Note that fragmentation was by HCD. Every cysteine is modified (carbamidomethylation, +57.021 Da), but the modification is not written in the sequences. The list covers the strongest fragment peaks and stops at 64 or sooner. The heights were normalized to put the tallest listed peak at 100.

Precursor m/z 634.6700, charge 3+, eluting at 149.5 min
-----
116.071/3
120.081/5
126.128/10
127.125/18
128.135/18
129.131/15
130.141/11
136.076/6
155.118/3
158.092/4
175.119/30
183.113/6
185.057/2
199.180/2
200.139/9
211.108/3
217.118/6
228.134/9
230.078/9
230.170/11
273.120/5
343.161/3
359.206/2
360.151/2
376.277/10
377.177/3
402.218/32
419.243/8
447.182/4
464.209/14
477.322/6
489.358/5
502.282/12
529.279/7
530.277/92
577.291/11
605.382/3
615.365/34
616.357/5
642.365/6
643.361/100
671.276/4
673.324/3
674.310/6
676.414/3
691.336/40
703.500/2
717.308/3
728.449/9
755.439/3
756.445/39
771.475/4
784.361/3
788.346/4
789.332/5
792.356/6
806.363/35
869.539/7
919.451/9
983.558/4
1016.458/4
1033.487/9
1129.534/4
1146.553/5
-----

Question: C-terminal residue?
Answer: R, arginine.

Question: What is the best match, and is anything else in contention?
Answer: TKGDQLILNLN[Deamidated]NISSDR - high, 99%

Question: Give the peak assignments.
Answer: y1-NH3+ 158.09, y1+ 175.12, y2-NH3+ 273.12, internal NLN[Deamidated] 343.16, y3-NH3+ 360.15, y3+ 377.18, y4-NH3+ 447.18, y4+ 464.21, y5+ 577.29, y6-H2O+ 673.32, y6-NH3+ 674.31, y6+ 691.34, y7-H2O+ 788.35, y7-NH3+ 789.33, y7+ 806.36, y8+ 919.45, b9+ 983.56, y9-NH3+ 1016.46, y9+ 1033.49